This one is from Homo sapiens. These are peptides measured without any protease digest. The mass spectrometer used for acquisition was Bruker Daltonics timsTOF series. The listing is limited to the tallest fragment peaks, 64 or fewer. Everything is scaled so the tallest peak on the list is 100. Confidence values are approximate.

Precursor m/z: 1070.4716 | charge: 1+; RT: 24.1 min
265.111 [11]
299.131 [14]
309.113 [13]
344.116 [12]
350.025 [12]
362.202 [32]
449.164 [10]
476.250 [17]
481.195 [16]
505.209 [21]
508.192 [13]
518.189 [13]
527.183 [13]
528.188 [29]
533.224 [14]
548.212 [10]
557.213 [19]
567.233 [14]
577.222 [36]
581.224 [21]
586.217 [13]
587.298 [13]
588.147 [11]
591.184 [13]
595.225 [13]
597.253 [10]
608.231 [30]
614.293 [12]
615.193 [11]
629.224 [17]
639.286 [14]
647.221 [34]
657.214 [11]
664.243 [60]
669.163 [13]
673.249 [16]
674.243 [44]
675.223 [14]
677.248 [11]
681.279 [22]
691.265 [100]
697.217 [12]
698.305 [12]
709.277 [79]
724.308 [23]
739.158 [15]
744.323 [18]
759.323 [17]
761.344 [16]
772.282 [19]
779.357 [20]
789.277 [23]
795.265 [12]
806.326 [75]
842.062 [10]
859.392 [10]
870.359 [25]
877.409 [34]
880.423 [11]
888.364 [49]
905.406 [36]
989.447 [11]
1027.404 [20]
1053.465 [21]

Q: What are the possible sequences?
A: YESQSNPVF
Confidence: 99%

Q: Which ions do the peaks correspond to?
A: 265.111: a2+, 299.131: int. SNP, 362.202: y3+, 476.250: y4+, 508.192: b4+, 567.233: a5+, 577.222: b5-H2O+, 595.225: b5+, 681.279: a6+, 691.265: b6-H2O+, 709.277: b6+, 761.344: y7-NH3+, 789.277: b7-NH3+, 806.326: b7+, 877.409: a8+, 888.364: b8-NH3+, 905.406: b8+, 1053.465: precursor-NH3+

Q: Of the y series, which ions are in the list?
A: y3 and y4.

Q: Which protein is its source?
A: Chloride channel CLIC-like protein 1 (CLCC1, Q96S66), residues 89 to 97.